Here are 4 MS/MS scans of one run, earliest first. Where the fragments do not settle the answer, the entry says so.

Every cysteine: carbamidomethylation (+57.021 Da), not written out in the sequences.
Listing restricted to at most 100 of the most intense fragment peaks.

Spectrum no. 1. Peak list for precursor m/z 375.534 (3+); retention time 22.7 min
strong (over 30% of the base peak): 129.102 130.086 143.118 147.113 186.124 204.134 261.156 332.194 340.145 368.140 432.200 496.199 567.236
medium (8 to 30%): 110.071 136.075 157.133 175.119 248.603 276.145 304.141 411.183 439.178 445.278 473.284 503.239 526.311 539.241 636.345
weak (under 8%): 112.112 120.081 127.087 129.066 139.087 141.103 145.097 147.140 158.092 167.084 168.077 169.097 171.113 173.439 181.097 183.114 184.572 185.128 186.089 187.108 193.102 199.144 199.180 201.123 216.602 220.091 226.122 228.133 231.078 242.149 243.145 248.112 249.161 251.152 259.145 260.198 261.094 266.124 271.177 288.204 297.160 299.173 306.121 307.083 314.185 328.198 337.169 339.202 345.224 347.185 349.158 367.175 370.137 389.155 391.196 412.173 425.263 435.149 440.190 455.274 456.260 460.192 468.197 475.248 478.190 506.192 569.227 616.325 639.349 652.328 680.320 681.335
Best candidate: [Acetyl]-MGHAGAIIAGGK (90%)
Identified fragments: 147.11 = y1, 204.13 = y2, 261.16 = y3, 332.19 = y4, 445.28 = y5, 231.08 = b2, 368.14 = b3, 184.57 = b3^2, 439.18 = b4, 220.09 = b4^2, 496.20 = b5, 248.60 = b5^2, 567.24 = b6, 680.32 = b7, 129.10 = y1-18, 130.09 = y1-17, 186.12 = y2-18, 187.11 = y2-17, 243.15 = y3-18, 314.19 = y4-18, 478.19 = b5-18, 340.15 = a3, 411.18 = a4, 539.24 = a6, 652.33 = a7, 129.07 = int(AG), 157.13 = int(AI-28), 185.13 = int(AI), 186.09 = int(AGG), 242.15 = int(GAI), 266.12 = int(GHA), 299.17 = int(IAGG), 110.07 = immonium H

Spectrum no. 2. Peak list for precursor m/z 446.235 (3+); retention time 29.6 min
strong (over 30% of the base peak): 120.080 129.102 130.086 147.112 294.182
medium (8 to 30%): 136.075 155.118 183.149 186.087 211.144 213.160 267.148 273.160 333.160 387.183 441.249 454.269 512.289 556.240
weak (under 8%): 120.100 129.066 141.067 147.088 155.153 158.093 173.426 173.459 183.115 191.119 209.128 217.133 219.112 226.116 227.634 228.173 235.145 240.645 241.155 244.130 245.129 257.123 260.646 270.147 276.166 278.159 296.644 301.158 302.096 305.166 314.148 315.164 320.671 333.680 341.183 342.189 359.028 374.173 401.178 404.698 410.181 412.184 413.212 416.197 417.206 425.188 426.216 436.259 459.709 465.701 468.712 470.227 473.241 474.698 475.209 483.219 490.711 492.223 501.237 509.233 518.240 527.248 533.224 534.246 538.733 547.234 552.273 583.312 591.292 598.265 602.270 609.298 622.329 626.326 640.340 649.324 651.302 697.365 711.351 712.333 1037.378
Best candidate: [Delta:H(2)C(2)]-IAKDEGANAFFK (85%)
Identified fragments: 147.11 = y1, 294.18 = y2, 441.25 = y3, 512.29 = y4, 626.33 = y5, 697.37 = y6, 211.14 = b2, 454.27 = b4, 227.63 = b4^2, 583.31 = b5, 640.34 = b6, 320.67 = b6^2, 413.21 = b8^2, 129.10 = y1-18, 130.09 = y1-17, 609.30 = y5-17, 436.26 = b4-18, 622.33 = b6-18, 404.70 = b8-17^2, 183.15 = a2, 129.07 = int(GA), 158.09 = int(AN-28), 186.09 = int(AN), 191.12 = int(AF-28), 219.11 = int(AF), 244.13 = int(KD), 314.15 = int(GANA), 120.08 = immonium F

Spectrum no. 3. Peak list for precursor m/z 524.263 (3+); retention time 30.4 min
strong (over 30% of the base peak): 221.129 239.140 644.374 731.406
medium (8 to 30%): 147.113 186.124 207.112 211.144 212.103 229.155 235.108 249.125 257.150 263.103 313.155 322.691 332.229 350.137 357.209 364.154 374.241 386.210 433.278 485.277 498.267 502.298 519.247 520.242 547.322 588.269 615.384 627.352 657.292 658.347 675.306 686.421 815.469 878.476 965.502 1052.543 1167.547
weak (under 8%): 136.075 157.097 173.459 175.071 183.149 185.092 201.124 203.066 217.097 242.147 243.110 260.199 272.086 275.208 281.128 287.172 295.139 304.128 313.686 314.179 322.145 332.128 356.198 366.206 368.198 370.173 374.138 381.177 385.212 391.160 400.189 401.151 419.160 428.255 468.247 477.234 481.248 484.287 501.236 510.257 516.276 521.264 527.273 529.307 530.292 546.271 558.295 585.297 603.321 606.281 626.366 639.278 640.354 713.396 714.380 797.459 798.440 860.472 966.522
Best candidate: [Acetyl]-LTFDSSFSPNTGKK (90%)
Identified fragments: 147.11 = y1, 275.21 = y2, 332.23 = y3, 433.28 = y4, 547.32 = y5, 644.37 = y6, 322.69 = y6^2, 731.41 = y7, 366.21 = y7^2, 878.48 = y8, 965.50 = y9, 1052.54 = y10, 257.15 = b2, 519.25 = b4, 606.28 = b5, 529.31 = y5-18, 530.29 = y5-17, 626.37 = y6-18, 627.35 = y6-17, 313.69 = y6-18^2, 314.18 = y6-17^2, 713.40 = y7-18, 714.38 = y7-17, 860.47 = y8-18, 239.14 = b2-18, 386.21 = b3-18, 501.24 = b4-18, 588.27 = b5-18, 675.31 = b6-18, 229.16 = a2, 157.10 = int(SP-28), 175.07 = int(SS), 185.09 = int(SP), 186.12 = int(GK), 203.07 = int(DS), 207.11 = int(SF-28), 212.10 = int(PN), 217.10 = int(SF-18), 221.13 = int(TF-28), 235.11 = int(SF), 249.13 = int(TF), 263.10 = int(FD), 287.17 = int(TGK), 350.14 = int(FDS), 364.15 = int(TFD), 370.17 = int(PNTG), 498.27 = int(PNTGK)

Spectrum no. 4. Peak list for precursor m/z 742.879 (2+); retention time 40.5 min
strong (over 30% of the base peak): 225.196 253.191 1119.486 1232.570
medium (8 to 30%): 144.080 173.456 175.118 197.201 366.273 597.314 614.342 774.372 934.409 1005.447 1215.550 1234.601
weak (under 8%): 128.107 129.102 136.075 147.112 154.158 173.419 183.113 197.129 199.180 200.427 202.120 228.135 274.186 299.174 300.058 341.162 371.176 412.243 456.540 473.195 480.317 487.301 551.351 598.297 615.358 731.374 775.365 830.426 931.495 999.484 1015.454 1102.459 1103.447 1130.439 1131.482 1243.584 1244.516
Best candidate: [Delta:H(2)C(2)]-ILLNACCPGWVR (80%)
Identified fragments: 175.12 = y1, 274.19 = y2, 614.34 = y5, 774.37 = y6, 934.41 = y7, 1005.45 = y8, 1119.49 = y9, 1232.57 = y10, 253.19 = b2, 366.27 = b3, 480.32 = b4, 551.35 = b5, 597.31 = y5-17, 1102.46 = y9-17, 1215.55 = y10-17, 225.20 = a2, 228.14 = int(LN), 299.17 = int(LNA), 341.16 = int(PGW)

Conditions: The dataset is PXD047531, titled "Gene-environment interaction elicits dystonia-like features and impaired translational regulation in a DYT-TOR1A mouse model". Biological source: Mus musculus. The study tests whether a peripheral nerve crush injury triggers dystonia-like movement in mice carrying the DYT-TOR1A knock-in mutation, compared with wild-type mice. Cortex, striatum and cerebellum from injured and naive animals were profiled by proteomics as part of a multi-omic analysis. The sample: material: cerebral cortex; treatment: naive (no nerve injury); fraction: 5. Proteins were subjected to digestion with trypsin. Mass spectrometer Orbitrap Fusion, fragmentation HCD.